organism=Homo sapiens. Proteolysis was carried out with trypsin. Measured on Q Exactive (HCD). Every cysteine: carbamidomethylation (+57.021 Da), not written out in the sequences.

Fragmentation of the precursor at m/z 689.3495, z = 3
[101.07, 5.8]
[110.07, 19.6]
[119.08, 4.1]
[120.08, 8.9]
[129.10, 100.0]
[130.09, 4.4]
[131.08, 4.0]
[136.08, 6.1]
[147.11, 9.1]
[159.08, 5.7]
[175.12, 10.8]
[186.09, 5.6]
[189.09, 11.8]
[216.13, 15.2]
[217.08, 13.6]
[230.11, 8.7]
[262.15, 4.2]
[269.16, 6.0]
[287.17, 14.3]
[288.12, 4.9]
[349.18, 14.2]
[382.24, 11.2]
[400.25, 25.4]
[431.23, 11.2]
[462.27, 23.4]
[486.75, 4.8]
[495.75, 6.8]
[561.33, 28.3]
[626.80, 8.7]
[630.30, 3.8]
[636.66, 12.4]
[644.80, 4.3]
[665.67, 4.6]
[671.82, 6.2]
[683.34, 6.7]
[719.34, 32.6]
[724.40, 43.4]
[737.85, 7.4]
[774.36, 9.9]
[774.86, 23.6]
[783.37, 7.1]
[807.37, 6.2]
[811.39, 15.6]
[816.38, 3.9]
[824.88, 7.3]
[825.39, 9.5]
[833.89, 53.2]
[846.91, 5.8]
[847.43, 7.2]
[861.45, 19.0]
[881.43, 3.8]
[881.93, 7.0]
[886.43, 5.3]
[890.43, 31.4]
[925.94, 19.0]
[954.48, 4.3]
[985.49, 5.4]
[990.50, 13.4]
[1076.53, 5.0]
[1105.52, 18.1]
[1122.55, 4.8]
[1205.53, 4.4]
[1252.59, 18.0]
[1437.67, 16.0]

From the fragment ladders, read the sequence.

Precursor at m/z 689.3495 and 3+, hence neutral mass 2065.027 Da.

In the y series, reading runs from the C-terminus and begins at water plus a proton (19.018):
y1 175.12: +156.10 = R
y2 262.15: +87.03 = S
y3 349.18: +87.03 = S
y4 462.27: +113.09 = L/I
y5 561.33: +99.06 = V
y6 724.40: +163.07 = Y
y7 861.45: +137.05 = H
y8 990.50: +129.05 = E
y9 1105.52: +115.02 = D
y10 1252.59: +147.07 = F
y12 1437.67: +185.08 = possibly A + N, or G + Q
From the final y ion to the whole peptide (MH+): 628.36 = an unassigned stretch

Stepping through the b ions from the N-terminus, beginning from a proton (1.007):
b2 159.08: +158.07 = possibly A + S, or G + T
b3 287.17: +128.09 = K
b4 400.25: +113.08 = L/I
b? 1076.53: +676.28 = an unassigned stretch

Joining the ladders at b 400.25 and y 1437.67: 229.12 = possibly Q + T

These singly charged ions give only part of the sequence: [gap 158.07]KL[gap 229.12][gap 185.08]FDEHYVLSSR. L is written for L/I.

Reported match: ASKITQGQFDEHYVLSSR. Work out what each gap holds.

158.07 Da is AS, whose residues add up to 158.069.
229.12 Da is TQ, whose residues add up to 229.106.
185.08 Da is GQ, whose residues add up to 185.080.
The whole peptide comes to 2065.023 Da, against 2065.027 measured.

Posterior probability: 99%
Peaks accounted for:
ion	m/z
Imm-Q	101.07
Imm-H	110.07
Imm-F	120.08
a(2)	131.08
Imm-Y	136.08
b(2)	159.08
y(1)	175.12
internal-QG	186.09
internal-SK	216.13
internal-TQ	230.11
y(2)	262.15
b(3)-H2O	269.16
b(3)	287.17
y(3)	349.18
b(4)-H2O	382.24
b(4)	400.25
y(7)(2+)	431.23
y(4)	462.27
y(8)-H2O(2+)	486.75
y(8)(2+)	495.75
y(5)	561.33
y(10)(2+)	626.80
y(16)(3+)	636.66
y(17)(3+)	665.67
b(12)(2+)	671.82
precursor-H2O(3+)	683.34
y(12)(2+)	719.34
y(6)	724.40
y(13)-H2O(2+)	774.36
y(13)-NH3(2+)	774.86
y(13)(2+)	783.37
y(14)-H2O(2+)	824.88
y(14)-NH3(2+)	825.39
y(14)(2+)	833.89
y(7)	861.45
y(15)-H2O(2+)	881.43
y(15)-NH3(2+)	881.93
y(15)(2+)	890.43
y(16)(2+)	954.48
y(8)	990.50
b(10)	1076.53
y(9)	1105.52
y(10)	1252.59
y(12)	1437.67